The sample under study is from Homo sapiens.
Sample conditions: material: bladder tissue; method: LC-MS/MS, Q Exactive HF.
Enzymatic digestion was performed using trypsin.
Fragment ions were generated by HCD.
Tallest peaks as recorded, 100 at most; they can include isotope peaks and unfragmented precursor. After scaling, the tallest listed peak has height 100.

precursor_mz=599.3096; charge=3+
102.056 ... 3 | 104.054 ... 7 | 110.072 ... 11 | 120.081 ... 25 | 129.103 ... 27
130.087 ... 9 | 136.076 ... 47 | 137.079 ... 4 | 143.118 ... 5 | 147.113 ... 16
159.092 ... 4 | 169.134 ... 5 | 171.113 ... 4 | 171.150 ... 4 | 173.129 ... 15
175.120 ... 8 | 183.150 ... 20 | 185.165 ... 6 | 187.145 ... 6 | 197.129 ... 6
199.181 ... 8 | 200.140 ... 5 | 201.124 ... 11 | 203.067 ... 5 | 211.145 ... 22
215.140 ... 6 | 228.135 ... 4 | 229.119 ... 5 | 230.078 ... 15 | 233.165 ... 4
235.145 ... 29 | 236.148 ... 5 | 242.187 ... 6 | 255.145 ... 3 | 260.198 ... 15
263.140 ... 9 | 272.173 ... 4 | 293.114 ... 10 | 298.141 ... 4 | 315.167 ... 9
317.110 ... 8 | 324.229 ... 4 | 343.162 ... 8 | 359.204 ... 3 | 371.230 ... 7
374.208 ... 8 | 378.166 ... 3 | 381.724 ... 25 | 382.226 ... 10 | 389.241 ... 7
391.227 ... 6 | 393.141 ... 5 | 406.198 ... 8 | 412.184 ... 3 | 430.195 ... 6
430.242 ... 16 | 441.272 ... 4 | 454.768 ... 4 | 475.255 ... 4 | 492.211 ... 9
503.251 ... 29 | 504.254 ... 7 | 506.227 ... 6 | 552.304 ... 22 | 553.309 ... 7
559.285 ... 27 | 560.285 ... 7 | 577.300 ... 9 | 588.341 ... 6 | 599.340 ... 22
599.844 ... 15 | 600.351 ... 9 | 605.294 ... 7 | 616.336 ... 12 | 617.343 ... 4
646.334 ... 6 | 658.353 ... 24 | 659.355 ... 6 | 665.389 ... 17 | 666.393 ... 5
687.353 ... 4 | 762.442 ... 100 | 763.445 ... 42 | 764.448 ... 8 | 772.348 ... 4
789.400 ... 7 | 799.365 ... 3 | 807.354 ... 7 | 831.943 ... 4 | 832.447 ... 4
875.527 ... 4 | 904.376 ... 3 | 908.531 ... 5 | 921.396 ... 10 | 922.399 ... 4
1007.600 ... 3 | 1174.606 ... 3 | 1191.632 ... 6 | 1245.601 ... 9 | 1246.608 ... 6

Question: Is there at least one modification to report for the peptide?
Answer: No, there is none to report.

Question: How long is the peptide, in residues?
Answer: Peptide length = 16 residues.

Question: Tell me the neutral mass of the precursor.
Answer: 1794.907 Da, i.e. (m/z − 1.00728) × 3.

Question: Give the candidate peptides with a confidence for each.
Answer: YVDGGISDNLPLYELK [99%]

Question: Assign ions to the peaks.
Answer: 102.056 imm(E) | 129.103 y1-H2O+ | 130.087 y1-NH3+ | 136.076 imm(Y) | 137.079 imm(Y) iso1 | 147.113 y1+ | 228.135 int(GGI) | 230.078 int(DGG) | 235.145 a2+ | 236.148 a2+ iso1 | 242.187 y2-H2O+ | 260.198 y2+ | 263.140 b2+ | 315.167 int(GGIS) | 317.110 int(SDN) | 324.229 int(LPL) | 343.162 int(DNL) | 371.230 y3-H2O+ | 374.208 int(PLY) | 378.166 b3+ | 381.724 y6++ | 382.226 y6++ iso1 | 389.241 y3+ | 406.198 int(LYE) | 430.195 int(ISDN) | 492.211 b5+ | 503.251 int(PLYE) | 504.254 int(PLYE) iso1 | 552.304 y4+ | 553.309 y4+ iso1 | 577.300 a6+ | 605.294 b6+ | 616.336 int(PLYEL) | 617.343 int(PLYEL) iso1 | 665.389 y5+ | 666.393 y5+ iso1 | 762.442 y6+ | 763.445 y6+ iso1 | 764.448 y6+ iso2 | 807.354 b8+ | 875.527 y7+ | 904.376 b9-NH3+ | 921.396 b9+ | 922.399 b9+ iso1 | 1174.606 y10-NH3+ | 1191.632 y10+
Probably mixed in: VPILKPMDLMVEASPR, charge 3, m/z 599.33; its peaks: 175.120 y1+ | 197.129 b2+ | 272.173 y2+ | 359.204 y3+ | 430.242 y4+ | 559.285 y5+ | 658.353 y6+ | 789.400 y7+ | 1007.600 b9+ | 1245.601 y11+